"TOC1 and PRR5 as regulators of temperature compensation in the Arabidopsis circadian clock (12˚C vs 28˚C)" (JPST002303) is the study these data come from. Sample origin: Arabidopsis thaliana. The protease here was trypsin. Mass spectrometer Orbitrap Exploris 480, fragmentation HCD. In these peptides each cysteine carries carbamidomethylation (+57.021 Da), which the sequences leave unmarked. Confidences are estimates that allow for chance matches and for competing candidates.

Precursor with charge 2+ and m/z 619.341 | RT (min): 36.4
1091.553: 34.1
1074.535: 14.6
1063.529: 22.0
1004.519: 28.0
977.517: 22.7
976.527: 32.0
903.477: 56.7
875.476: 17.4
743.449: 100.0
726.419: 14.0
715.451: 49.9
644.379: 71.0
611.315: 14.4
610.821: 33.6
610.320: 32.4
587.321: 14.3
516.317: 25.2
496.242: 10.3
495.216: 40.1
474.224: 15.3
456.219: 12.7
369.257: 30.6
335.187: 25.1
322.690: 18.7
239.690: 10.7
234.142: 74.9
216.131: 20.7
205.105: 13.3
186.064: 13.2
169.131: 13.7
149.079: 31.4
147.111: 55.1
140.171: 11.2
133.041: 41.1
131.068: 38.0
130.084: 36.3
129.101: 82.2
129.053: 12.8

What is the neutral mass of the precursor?
With 1.00728 as the proton mass, (m/z − 1.00728) × 2 = 1236.667 Da.

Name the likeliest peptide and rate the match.
RLVFQVCTSK
P(correct): 99%
Other contenders: none in contention

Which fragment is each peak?
129.101 y1-H2O, 130.084 y1-NH3, 133.041 Imm-C(cam), 147.111 y1, 216.131 y2-H2O, 234.142 y2, 322.690 b5^2+, 335.187 y3, 369.257 b3, 495.216 y4, 516.317 b4, 610.320 precursor-H2O^2+, 610.821 precursor-NH3^2+, 644.379 b5, 715.451 a6, 726.419 b6-NH3, 743.449 b6, 875.476 a7, 903.477 b7, 976.527 a8, 1004.519 b8, 1074.535 b9-NH3, 1091.553 b9

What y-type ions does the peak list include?
y1, y2, y3 and y4.